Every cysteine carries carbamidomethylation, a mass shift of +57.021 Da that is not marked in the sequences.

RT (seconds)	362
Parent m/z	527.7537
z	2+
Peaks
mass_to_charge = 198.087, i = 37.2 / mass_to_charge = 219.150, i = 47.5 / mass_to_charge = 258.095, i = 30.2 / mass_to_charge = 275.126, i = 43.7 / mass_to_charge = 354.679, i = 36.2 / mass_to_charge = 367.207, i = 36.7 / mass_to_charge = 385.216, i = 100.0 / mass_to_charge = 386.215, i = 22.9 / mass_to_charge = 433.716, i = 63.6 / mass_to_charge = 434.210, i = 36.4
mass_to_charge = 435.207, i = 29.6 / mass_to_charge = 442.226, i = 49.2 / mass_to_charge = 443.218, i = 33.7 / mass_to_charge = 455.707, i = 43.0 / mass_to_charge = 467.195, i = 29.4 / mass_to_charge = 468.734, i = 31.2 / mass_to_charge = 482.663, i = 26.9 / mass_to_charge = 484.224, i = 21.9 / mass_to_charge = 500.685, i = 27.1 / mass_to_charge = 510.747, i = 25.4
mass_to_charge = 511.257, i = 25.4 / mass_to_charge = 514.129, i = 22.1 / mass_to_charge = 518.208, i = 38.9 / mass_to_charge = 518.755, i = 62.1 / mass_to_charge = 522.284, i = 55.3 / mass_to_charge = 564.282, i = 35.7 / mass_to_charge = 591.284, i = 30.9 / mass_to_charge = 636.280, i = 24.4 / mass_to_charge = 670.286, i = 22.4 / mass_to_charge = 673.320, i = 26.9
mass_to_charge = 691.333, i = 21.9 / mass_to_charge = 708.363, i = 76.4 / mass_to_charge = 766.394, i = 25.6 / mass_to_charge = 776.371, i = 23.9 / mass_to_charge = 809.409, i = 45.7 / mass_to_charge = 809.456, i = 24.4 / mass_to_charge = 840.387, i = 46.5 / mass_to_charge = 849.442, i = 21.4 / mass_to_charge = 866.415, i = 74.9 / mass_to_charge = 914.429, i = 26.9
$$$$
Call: STGTWHHTK
Confidence: 99%
Close rivals: none close
Mods: none; Molecular formula: C46H67N15O14; Matched intensity: 40%; Cleavages seen: 5 of 8; Source protein: Gigaxonin (GAN, Q9H2C0); Location: 550-558; Neutral mass: 1053.493 Da; Stretches of unproven order: S1-T2, H7-K9
Explained peaks:
354.68	y(5) 2+
367.21	y(3)-H2O
385.22	y(3)
433.72	y(7) 2+
518.76	precursor-H2O 2+
522.28	y(4)
670.29	b(6)
691.33	y(5)-NH3
708.36	y(5)
809.41	y(6)
866.42	y(7)

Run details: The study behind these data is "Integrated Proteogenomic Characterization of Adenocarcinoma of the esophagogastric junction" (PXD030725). Sample: Homo sapiens. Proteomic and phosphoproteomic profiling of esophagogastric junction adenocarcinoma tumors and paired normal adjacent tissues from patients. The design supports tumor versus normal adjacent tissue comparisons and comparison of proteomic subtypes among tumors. Sample details: material: esophagogastric junction tissue. Proteins were proteolysed with trypsin. Analysis was carried out on autoflex.